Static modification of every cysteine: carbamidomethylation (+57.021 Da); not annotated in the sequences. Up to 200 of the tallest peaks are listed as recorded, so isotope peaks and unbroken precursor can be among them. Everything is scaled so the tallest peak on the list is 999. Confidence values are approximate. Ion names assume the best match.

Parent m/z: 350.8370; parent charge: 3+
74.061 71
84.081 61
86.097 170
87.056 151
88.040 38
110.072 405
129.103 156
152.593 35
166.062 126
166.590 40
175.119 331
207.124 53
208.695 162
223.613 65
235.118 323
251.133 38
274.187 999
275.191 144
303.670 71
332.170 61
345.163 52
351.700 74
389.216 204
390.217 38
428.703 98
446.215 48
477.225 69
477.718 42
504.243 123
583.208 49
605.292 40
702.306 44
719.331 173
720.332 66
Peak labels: y1 175.12 | y2 274.19 | y3 389.22 | y4 504.24 | y5 605.29 | y6 719.33 | y7^2 428.70 | y8^2 477.23 | b3 332.17 | b3^2 166.59 | b4 446.22 | b4^2 223.61 | y6-NH3 702.31 | precursor-NH3^3 345.16 | internal-PH-CO 207.12 | internal-PH 235.12 | imm(T) 74.06 | imm(N) 87.06 | imm(D) 88.04 | imm(H) 110.07 | y2 iso1 275.19 | y3 iso1 390.22 | y6 iso1 720.33
Assignment: PPHNTDDVR
Chance of being right: 99%
Mods: none; Mass error: +0.1 ppm; Bond coverage: 8 of 8

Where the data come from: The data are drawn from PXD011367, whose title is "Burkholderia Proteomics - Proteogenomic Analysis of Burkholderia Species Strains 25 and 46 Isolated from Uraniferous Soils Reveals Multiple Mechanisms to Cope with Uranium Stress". Taxonomy: Burkholderia sp. H5.7(2011). Sample conditions: strain: SRS-46; genome: SAMN08567954; material: cells; treatment: untreated (no uranium); dose: 0 µM uranium; time: 1 day; medium: 4 M medium with 0.04% yeast extract. Proteins were subjected to digestion with trypsin. Instrument = Q Exactive.